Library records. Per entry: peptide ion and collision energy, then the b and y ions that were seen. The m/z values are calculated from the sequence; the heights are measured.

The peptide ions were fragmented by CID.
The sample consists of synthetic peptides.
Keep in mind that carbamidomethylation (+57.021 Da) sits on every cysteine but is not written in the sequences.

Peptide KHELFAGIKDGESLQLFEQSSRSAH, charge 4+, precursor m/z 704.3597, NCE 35
524.744(2) <y9++>; 557.279(3) <y5>; 570.314(3) <b10++>; 581.286(3) <y10++>; 589.653(3) <b16+++>
638.676(3) <b17+++>; 640.313(6) <y17+++>; 644.311(6) <y6>; 645.315(3) <y11++>; 655.356(5) <b5>
663.346(3) <b12++>; 678.008(3) <y18+++>; 681.690(5) <b18+++>; 697.015(2) <y19+++>; 726.393(2) <b6>
745.373(5) <y13++>; 763.404(6) <b14++>; 769.717(3) <y21+++>; 772.370(6) <y7>; 783.415(2) <b7>
807.412(11) <y22+++>; 809.895(2) <y14++>; 827.433(8) <b15++>; 834.431(5) <b22+++>; 838.405(11) <y15++>
850.426(35) <y23+++>; 863.442(5) <b23+++>; 883.975(9) <b16++>; 887.121(12) <b24+++>; 895.919(2) <y16++>
896.499(100) <b8>; 901.412(5) <y8>; 957.510(2) <b17++>; 959.966(5) <y17++>; 1045.019(2) <y19++>
1048.481(3) <y9>; 1154.072(2) <y21++>

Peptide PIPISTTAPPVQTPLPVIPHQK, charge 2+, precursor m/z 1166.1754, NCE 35
421.281(2) <b4>; 508.313(1) <b5>; 509.283(14) <y4>; 622.367(2) <y5>; 710.408(1) <b7>
727.430(1) <y13++>; 775.956(17) <y14++>; 781.445(11) <b8>; 818.488(9) <y7>; 878.498(1) <b9>
912.523(1) <y17++>; 956.039(2) <y18++>; 1028.625(8) <y9>; 1061.107(35) <y20++>; 1074.619(3) <b11>
1129.673(8) <y10>; 1202.678(2) <b12>; 1257.731(3) <y11>; 1303.726(4) <b13>; 1356.800(1) <y12>
1453.853(6) <y13>; 1513.862(3) <b15>; 1550.905(100) <y14>; 1621.942(9) <y15>; 1709.984(2) <b17>
1722.990(3) <y16>; 1823.068(7) <b18>; 1824.038(8) <y17>; 1911.070(2) <y18>

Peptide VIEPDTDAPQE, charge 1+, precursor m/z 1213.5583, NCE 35
373.172(10) <y3>; 444.209(6) <y4>; 655.330(2) <b6>; 660.284(3) <y6>; 770.357(8) <b7>
841.394(100) <b8>; 872.363(84) <y8>; 938.447(2) <b9>; 1001.406(25) <y9>; 1066.505(22) <b10>